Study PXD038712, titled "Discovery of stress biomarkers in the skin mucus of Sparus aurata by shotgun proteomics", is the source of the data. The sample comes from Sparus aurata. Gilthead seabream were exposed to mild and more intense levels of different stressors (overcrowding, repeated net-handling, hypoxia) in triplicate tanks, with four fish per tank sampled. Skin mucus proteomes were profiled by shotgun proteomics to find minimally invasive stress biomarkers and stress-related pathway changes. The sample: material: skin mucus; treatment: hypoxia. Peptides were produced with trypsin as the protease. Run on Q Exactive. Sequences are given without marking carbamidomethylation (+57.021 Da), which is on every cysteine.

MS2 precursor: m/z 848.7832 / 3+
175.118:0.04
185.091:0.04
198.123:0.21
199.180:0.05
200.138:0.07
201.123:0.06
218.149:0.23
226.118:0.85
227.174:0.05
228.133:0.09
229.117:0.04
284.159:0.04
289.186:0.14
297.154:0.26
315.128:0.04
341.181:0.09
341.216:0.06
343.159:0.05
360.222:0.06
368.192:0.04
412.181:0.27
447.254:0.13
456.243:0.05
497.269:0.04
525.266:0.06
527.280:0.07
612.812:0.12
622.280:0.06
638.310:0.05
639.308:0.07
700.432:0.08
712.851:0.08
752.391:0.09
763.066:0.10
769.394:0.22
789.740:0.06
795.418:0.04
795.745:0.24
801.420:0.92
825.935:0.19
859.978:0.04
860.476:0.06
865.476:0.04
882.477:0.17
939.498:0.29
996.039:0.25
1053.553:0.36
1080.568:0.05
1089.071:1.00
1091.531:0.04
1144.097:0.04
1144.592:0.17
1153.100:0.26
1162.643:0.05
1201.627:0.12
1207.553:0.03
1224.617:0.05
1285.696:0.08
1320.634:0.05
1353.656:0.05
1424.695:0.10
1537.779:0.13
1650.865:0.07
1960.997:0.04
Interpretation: AAPQADLNLILAEVRETYESAAAK 99%
Chemical formula: C111H182N30O38
Theoretical neutral mass: 2543.3231 Da
Mass error: +1.8 ppm
Share of listed intensity explained: 83%
Measured neutral mass: 2543.328 Da
Order not fixed by the main ion series: V14-E19, A23-K24
Fragment matches:
y20²⁺: 1089.07
y22³⁺: 801.42
int(PQ): 226.12
y19²⁺: 1053.55
y17²⁺: 939.50
int(PQAD): 412.18
int(APQ): 297.15
y21²⁺: 1153.10
y18²⁺: 996.04
y2: 218.15
y14²⁺: 769.39
int(PQ-CO): 198.12
y15²⁺: 825.94
y16²⁺: 882.48
y21-NH3²⁺: 1144.59
y3: 289.19
y14: 1537.78
y5: 447.25
y11²⁺: 612.81
y22²⁺: 1201.63
y13: 1424.70
int(LN): 228.13
y13²⁺: 712.85
int(PQADLN): 639.31
y2-H2O: 200.14
y15: 1650.87
int(LNL): 341.22
y4: 360.22
y2-NH3: 201.12
int(PQADL): 525.27
int(DLN): 343.16
y11: 1224.62
int(LI-CO): 199.18
y12: 1353.66
int(DLNL): 456.24
int(LI): 227.17
y21-H2O²⁺: 1144.10
int(QAD): 315.13
b4: 368.19
int(DL): 229.12